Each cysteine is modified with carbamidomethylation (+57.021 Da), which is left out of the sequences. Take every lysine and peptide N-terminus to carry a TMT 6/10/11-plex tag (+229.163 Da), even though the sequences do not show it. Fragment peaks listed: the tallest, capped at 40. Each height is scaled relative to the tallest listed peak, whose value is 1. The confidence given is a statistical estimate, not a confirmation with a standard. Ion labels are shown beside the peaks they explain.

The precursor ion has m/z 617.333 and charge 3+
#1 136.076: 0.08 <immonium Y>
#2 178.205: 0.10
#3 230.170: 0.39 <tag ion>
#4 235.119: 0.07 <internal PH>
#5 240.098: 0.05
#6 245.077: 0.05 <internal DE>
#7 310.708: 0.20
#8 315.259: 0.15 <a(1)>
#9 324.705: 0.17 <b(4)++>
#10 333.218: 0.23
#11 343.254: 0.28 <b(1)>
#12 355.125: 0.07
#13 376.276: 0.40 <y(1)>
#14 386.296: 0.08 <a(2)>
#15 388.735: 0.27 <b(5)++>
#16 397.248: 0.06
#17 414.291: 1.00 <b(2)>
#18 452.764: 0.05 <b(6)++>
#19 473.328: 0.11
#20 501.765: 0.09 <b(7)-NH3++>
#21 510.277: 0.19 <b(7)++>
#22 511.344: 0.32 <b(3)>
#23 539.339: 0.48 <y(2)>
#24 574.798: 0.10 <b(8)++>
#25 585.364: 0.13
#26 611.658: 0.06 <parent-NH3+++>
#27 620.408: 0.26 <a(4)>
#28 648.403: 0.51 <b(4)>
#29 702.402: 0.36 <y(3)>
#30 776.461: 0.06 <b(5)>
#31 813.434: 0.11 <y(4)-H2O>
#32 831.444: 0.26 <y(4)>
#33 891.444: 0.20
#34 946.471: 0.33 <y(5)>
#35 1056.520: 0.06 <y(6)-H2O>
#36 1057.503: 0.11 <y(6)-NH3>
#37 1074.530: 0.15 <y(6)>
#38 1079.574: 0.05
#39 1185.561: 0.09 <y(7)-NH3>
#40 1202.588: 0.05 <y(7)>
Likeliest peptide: LAPHQQDEYYK
ID confidence: high
PTMs: only the fixed ones | Calculated mass: 1848.9776 Da | Intensity explained: 85% | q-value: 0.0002 | From protein: Phosphatidylcholine-sterol acyltransferase (Lcat, P16301) | Protein's organism: Mus musculus | Observed mass: 1848.977 Da

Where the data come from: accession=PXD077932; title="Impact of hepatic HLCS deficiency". The sample is from Mus musculus. Experimental condition: run type: fraction series; material: liver; genotype: Hlcs floxed; time: 24 h fasted; tmt mix: eGFP-injected control and iCre-injected Hlcs liver knockout; fraction: 2. Digestion was done with trypsin. For these measurements the instrument was Orbitrap Fusion Lumos and fragmentation was done by HCD.